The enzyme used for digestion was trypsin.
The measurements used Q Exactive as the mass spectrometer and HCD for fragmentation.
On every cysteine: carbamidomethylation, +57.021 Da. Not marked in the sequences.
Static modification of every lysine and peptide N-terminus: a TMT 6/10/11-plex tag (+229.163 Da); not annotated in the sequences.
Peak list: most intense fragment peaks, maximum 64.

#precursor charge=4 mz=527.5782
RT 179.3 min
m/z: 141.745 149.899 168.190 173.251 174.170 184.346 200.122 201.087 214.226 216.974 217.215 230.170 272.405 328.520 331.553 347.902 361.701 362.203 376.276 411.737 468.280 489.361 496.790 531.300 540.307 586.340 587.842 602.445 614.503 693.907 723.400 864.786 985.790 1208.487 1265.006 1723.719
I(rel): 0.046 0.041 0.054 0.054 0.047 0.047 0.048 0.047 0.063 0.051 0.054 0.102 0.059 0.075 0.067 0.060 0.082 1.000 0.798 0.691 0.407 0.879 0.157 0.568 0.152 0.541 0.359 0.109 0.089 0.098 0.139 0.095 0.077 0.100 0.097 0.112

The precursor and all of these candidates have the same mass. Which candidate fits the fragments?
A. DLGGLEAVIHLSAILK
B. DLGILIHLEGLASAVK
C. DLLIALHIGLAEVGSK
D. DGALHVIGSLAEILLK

D: DGALHVIGSLAEILLK. Match counts for b and y ions: 3 for A, 1 for B, 1 for C and 10 for D.

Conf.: almost certain, 99%
Fragment matches: 376.276 (y1), 489.361 (y2), 602.445 (y3), 586.340 (b4), 723.400 (b5), 362.203 (b5^2), 411.737 (b6^2), 468.280 (b7^2), 496.790 (b8^2), 540.307 (b9^2), 531.300 (b9-H2O^2), 587.842 (b10-H2O^2), 201.087 (int. AE), 230.170 (whole tag)